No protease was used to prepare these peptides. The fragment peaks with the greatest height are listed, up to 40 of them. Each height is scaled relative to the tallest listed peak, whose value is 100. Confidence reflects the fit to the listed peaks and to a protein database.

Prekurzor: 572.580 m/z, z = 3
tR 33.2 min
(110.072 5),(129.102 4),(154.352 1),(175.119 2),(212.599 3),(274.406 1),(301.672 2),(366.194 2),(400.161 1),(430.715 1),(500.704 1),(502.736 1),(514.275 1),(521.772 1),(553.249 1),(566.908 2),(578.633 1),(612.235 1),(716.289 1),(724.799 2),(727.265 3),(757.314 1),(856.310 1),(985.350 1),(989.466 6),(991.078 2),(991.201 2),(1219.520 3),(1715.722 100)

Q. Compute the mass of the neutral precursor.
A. 1714.718 Da, where the mass equals 3 times (m/z − 1.00728).

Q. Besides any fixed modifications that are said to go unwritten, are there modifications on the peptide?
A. Yes, the peptide is modified: cyclisation to pyroglutamate on the N-terminus.

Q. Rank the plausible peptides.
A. [-17.0265]-QRNDDDEEEAARER [confident, 99%]

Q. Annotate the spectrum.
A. y1 175.12, y5 2+ 301.67, y6 2+ 366.19, y7 2+ 430.72, y8 989.47, y10 1219.52, y12 2+ 724.80, b5 612.24, b6 727.27, b7 856.31, b8 985.35, y4-NH3 514.28, y12-NH3 2+ 716.29, p-NH3 3+ 566.91, p 1715.72